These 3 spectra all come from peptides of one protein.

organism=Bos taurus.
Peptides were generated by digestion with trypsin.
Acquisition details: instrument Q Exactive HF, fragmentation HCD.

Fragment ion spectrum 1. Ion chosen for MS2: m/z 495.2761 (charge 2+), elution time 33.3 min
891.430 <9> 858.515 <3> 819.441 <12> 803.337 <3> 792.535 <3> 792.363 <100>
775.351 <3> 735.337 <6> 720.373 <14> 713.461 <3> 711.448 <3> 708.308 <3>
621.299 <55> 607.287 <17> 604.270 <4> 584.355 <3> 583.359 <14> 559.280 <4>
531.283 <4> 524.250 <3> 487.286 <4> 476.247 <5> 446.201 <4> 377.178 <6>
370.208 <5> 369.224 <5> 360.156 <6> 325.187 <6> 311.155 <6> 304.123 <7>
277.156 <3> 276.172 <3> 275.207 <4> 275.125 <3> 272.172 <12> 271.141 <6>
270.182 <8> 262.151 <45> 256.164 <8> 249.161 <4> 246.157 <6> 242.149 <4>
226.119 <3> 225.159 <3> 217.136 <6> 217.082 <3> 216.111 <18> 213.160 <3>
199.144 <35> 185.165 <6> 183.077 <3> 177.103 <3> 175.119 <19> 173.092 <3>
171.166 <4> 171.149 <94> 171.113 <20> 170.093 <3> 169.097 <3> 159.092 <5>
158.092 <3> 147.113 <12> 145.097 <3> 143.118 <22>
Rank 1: AVVLMTEAR - very strong, 99%
What each peak is:
175.119 y1
246.157 y2
476.247 y4
607.287 y5
720.373 y6
819.441 y7
171.113 b2
270.182 b3
158.092 y1-NH3
143.118 a2
Another precursor seems to contribute: VVGNPFDSR (2+, m/z 495.75): b2 199.144, b3 256.164, y2 262.151, b4 370.208, y3 377.178, y4 524.250, y5 621.299, y7 792.363, y8 891.430

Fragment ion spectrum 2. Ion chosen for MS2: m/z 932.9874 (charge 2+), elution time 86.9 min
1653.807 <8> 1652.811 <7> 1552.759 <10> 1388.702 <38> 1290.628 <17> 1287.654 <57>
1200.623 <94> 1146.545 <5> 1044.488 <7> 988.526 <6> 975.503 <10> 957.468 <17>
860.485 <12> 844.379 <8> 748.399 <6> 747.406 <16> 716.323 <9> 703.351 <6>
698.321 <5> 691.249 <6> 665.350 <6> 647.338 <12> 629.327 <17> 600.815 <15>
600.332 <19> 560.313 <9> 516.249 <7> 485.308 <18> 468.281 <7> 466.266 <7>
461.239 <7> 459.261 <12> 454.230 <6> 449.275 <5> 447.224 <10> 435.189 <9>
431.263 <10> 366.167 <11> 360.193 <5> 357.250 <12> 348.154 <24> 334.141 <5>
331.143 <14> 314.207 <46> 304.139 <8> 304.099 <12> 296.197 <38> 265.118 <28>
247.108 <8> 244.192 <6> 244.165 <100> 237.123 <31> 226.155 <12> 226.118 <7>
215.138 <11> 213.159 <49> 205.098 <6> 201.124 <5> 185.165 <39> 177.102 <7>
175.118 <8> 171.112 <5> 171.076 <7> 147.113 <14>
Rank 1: VLTYTSPQDLFDQIPK - very strong, 99%
What each peak is:
147.113 y1
244.165 y2
357.250 y3
485.308 y4
600.332 y5
747.406 y6
860.485 y7
975.503 y8
1200.623 y10
600.815 y10^2
1287.654 y11
1388.702 y12
1652.811 y14
213.159 b2
314.207 b3
665.350 b6
226.155 y2-H2O
468.281 y4-NH3
296.197 b3-H2O
459.261 b4-H2O
647.338 b6-H2O
185.165 a2
215.138 int LT
226.118 int PQ
237.123 int TY-CO
247.108 int TY-H2O
265.118 int TY
348.154 int TYT-H2O
366.167 int TYT
454.230 int PQDL
716.323 int PQDLFD
1653.807 y14 isotope

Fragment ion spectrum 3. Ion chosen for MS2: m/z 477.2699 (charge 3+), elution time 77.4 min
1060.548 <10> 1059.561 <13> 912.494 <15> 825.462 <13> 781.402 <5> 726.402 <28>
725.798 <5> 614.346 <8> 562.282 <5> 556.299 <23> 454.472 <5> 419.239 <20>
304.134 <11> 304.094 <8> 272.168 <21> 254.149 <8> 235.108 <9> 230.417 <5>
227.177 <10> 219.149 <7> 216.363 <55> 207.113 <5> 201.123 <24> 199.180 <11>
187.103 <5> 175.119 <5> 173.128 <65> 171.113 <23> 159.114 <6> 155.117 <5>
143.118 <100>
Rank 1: GITVFSVGIHFPR - very strong, 99%
What each peak is:
175.119 y1
272.168 y2
419.239 y3
556.299 y4
726.402 y6
825.462 y7
912.494 y8
1059.561 y9
171.113 b2
254.149 b3-H2O
143.118 a2
173.128 int TV-CO
201.123 int TV
207.113 int FS-CO
235.108 int FS

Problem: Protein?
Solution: von Willebrand factor A domain-containing protein 2 (VWA2, A0AAA9SUQ2).

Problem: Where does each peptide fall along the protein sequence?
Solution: GITVFSVGIHFPR (177-189), AVVLMTEAR (448-456), VLTYTSPQDLFDQIPK (497-512).

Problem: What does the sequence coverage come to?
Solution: That is 38 of 849 residues, so 4%.